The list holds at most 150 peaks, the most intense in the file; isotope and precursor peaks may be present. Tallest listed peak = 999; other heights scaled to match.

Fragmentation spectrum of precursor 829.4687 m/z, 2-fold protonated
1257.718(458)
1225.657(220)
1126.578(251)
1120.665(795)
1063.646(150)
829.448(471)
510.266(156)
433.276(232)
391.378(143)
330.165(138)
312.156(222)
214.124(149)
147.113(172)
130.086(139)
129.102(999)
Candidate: ETVAHGGTILFVGTKK, highly likely, 90%
Modifications: none | Molecular formula: C75H124N20O22 | Precursor mass error: +1.8 ppm | Bonds covered: 7 of 15 | Measured neutral mass: 1656.923 Da
Explained peaks:
* 147.113 = y1
* 433.276 = y4
* 1063.646 = y10
* 1120.665 = y11
* 1257.718 = y12
* 330.165 = b3
* 1126.578 = b11
* 1225.657 = b12
* 129.102 = y1-H2O
* 130.086 = y1-NH3
* 312.156 = b3-H2O

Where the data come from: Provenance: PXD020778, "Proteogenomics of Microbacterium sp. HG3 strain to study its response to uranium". The sample was prepared from Microbacterium sp. Experimental condition: strain: HG3. The proteins were cleaved with trypsin. The instrument was Q Exactive HF.